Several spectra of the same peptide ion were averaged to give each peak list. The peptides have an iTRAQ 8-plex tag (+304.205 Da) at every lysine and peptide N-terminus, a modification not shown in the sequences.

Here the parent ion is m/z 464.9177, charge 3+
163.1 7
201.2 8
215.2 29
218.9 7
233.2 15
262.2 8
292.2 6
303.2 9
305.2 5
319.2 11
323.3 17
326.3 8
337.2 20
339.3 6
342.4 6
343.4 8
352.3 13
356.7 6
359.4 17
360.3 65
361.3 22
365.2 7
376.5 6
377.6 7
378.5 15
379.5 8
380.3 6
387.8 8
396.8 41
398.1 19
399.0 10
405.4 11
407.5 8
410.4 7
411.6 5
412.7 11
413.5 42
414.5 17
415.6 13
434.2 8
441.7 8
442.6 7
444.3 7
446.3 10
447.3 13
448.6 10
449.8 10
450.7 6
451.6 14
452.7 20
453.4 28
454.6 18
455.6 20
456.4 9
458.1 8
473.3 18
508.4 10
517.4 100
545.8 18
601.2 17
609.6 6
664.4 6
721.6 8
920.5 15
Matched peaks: y2 at 303.2 | y3 at 360.3 | y4 at 473.3 | y6++ at 337.2 | y7++ at 365.2 | b1 at 434.2 | b3 at 664.4 | b4 at 721.6 | b5++ at 396.8 | b6 at 920.5 | b7++ at 517.4 | b8++ at 545.8 | b5-H2O++ at 387.8 | b7-H2O++ at 508.4 | y3 isotope at 361.3
Top hit: EETGAQLGQR [0.99]
PTMs: only the fixed ones
Calculated mass: 1391.7312 Da
Share of listed intensity explained: 38%
Order taken from the database: E2-T3, Q9-R10

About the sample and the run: Derived from Arabidopsis thaliana. Note that fragmentation was by CID. Low-resolution MS/MS; allow 0.5 m/z on fragment masses.